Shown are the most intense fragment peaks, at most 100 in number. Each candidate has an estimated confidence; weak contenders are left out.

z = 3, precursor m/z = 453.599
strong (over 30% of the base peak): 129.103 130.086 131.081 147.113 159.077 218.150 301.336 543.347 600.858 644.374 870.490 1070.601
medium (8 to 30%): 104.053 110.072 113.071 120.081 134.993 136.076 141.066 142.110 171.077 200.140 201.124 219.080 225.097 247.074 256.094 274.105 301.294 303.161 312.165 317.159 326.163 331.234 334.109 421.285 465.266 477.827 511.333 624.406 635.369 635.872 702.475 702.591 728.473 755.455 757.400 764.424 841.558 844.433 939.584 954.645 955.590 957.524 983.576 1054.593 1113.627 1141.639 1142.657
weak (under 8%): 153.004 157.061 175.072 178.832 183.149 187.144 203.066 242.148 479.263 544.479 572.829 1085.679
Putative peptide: ASDMLIRQLLAK 99%
Elemental formula: C59H107N17O17S; Theoretical neutral mass: 1357.7752 Da; Explained intensity: 65%; Bonds covered: 9 of 11; Source protein: RNA-binding protein 25 (Rbm25, B2RY56); Position in protein: 98-109; Species: Mus musculus; Precursor neutral mass: 1357.775 Da
Assigned peaks: immonium M 104.05; y1-H2O 129.10; y1-NH3 130.09; a2 131.08; b2-H2O 141.07; y1 147.11; b2 159.08; internal SD-CO 175.07; y2-H2O 200.14; y2-NH3 201.12; internal SD 203.07; y2 218.15; internal DM-CO 219.08; internal QL 242.15; internal DM 247.07; b3-H2O 256.09; b3 274.11; y3 331.23; internal SDM 334.11; y7++ 421.29; y8++ 477.83; internal LIRQ 511.33; y9++ 543.35; y10++ 600.86; y11-H2O++ 635.37; y11-NH3++ 635.87; y11++ 644.37; y6 728.47; y7 841.56; y8 954.65; y9 1085.68; b10 1141.64

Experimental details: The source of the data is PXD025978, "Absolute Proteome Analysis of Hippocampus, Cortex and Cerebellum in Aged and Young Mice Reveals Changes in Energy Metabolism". Organism: Mus musculus. Sample details: strain: C57BL/10J; extract: SDS lysate, MED FASP LysC and trypsin digest. Cleavage enzyme: trypsin. Fragmentation was carried out by HCD, with Q Exactive HF as the instrument.